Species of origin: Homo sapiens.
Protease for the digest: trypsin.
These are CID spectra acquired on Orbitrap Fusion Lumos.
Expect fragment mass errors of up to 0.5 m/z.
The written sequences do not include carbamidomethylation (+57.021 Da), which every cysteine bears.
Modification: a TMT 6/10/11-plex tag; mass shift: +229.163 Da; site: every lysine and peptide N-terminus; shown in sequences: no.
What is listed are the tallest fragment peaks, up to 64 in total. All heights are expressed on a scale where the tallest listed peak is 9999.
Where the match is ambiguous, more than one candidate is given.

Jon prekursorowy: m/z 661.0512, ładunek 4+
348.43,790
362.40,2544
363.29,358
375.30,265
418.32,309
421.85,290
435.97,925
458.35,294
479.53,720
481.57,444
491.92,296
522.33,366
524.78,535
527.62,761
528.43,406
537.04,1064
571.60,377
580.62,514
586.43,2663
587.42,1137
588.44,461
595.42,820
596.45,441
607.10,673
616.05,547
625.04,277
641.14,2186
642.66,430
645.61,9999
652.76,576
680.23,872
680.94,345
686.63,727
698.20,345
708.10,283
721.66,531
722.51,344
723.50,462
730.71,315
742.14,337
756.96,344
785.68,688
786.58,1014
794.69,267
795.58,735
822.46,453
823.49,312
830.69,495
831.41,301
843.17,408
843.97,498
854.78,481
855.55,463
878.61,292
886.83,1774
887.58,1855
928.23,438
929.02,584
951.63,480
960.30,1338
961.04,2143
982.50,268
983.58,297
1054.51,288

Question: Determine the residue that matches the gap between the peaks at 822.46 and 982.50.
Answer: It works out to 160.04, which fits cysteine (C) with carbamidomethylation (residue mass 160.03).

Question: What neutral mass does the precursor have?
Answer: Computed: 2640.176 Da. Method: (m/z − 1.00728) × 4.

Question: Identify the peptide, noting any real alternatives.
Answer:
1) GMPAHFSDSAQTEACYHM(+15.99)LSR, probability 0.99

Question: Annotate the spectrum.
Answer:
362.40 → b(5)^2
375.30 → y(3)
418.32 → b(2)
435.97 → b(6)^2
522.33 → y(4)
537.04 → b(8)^2
586.43 → b(4)
587.42 → b(4) M+1
680.23 → b(11)^2 or y(17)-18^3
723.50 → b(5)
822.46 → y(6)
823.49 → y(6) M+1
886.83 → y(15)^2
960.30 → y(16)^2
982.50 → y(7)
1054.51 → b(8)-18

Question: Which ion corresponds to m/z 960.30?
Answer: m/z 960.30 is labelled y(16)^2, which refers to the last 16 residues (FSDSAQTEACYHMLSR), charge 2+.

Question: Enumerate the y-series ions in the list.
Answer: y3, y4, y6, y7, y15 and y16.